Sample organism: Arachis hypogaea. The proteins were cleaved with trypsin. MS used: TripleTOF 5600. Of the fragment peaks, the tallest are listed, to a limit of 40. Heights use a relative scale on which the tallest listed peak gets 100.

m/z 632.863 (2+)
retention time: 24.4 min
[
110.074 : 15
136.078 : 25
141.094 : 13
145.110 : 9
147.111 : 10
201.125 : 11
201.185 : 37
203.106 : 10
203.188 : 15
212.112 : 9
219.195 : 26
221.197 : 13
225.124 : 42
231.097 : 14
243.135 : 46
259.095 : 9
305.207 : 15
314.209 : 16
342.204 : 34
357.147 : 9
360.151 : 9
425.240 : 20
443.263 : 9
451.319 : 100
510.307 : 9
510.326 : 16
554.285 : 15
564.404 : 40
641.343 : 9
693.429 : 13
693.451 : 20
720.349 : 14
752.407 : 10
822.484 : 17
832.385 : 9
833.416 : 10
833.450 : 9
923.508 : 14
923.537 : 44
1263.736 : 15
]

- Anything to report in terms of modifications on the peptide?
  Yes, namely acetylation on the N-terminus and an iTRAQ 8-plex tag on K8.

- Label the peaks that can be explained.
  201.125: int VT | 225.124: b2-H2O+ | 231.097: int TE | 243.135: b2+ | 259.095: int EE | 314.209: a3+ | 342.204: b3+ | 425.240: b4-H2O+ | 451.319: y1+ | 554.285: b5-H2O+ | 564.404: y2+ | 693.451: y3+ | 822.484: y4+ | 923.537: y5+

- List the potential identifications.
  [Acetyl]-SLVTEELK[iTRAQ8plex] - 0.95

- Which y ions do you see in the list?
  y1, y2, y3, y4 and y5.